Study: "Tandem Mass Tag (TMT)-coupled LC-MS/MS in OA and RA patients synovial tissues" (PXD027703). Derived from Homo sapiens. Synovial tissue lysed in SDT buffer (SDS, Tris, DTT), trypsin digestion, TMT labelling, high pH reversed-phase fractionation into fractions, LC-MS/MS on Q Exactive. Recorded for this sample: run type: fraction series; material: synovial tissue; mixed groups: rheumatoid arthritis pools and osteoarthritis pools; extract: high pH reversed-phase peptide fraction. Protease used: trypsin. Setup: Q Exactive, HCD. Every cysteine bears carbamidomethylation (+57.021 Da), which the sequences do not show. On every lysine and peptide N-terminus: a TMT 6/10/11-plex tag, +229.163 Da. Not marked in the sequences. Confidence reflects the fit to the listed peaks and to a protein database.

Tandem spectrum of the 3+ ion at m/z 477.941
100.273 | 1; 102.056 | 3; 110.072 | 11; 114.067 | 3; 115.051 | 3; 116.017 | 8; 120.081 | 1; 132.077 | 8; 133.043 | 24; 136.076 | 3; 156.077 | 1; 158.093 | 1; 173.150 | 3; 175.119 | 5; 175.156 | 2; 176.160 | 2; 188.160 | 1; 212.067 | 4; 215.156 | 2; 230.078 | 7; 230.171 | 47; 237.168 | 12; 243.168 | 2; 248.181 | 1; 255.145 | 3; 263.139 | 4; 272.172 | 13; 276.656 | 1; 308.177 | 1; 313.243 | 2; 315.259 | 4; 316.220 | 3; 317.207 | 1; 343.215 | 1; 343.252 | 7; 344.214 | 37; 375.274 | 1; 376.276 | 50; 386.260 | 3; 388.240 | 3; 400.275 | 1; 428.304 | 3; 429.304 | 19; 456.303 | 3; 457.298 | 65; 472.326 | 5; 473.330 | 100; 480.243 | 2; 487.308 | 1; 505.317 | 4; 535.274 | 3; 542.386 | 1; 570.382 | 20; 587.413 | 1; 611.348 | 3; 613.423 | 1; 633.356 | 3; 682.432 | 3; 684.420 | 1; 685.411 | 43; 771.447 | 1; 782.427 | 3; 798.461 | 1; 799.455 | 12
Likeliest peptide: NILDNCPK (confident)
Monoisotopic mass: 1430.7957 Da; Cleavages seen: 7 of 7; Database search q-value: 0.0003; Species: Homo sapiens; Neutral mass: 1430.801 Da; Order not fixed by the main ion series: none
Peak identities:
100.273 | 1 ?; 102.056 | 3 ?; 110.072 | 11 ?; 114.067 | 3 ?; 115.051 | 3 ?; 116.017 | 8 ?; 120.081 | 1 ?; 132.077 | 8 ?; 133.043 | 24 imm C(cam); 136.076 | 3 ?; 156.077 | 1 ?; 158.093 | 1 ?; 173.150 | 3 ?; 175.119 | 5 ?; 175.156 | 2 ?; 176.160 | 2 ?; 188.160 | 1 ?; 212.067 | 4 ?; 215.156 | 2 ?; 230.078 | 7 int. DN; 230.171 | 47 intact tag; 237.168 | 12 y2++; 243.168 | 2 ?; 248.181 | 1 ?; 255.145 | 3 ?; 263.139 | 4 ?; 272.172 | 13 ?; 276.656 | 1 ?; 308.177 | 1 ?; 313.243 | 2 ?; 315.259 | 4 ?; 316.220 | 3 a1; 317.207 | 1 ?; 343.215 | 1 ?; 343.252 | 7 ?; 344.214 | 37 b1; 375.274 | 1 ?; 376.276 | 50 y1; 386.260 | 3 ?; 388.240 | 3 ?; 400.275 | 1 ?; 428.304 | 3 ?; 429.304 | 19 a2; 456.303 | 3 y2-NH3; 457.298 | 65 b2; 472.326 | 5 ?; 473.330 | 100 y2; 480.243 | 2 ?; 487.308 | 1 ?; 505.317 | 4 ?; 535.274 | 3 ?; 542.386 | 1 a3; 570.382 | 20 b3; 587.413 | 1 ?; 611.348 | 3 ?; 613.423 | 1 ?; 633.356 | 3 y3; 682.432 | 3 ?; 684.420 | 1 ?; 685.411 | 43 b4; 771.447 | 1 ?; 782.427 | 3 b5-NH3; 798.461 | 1 ?; 799.455 | 12 b5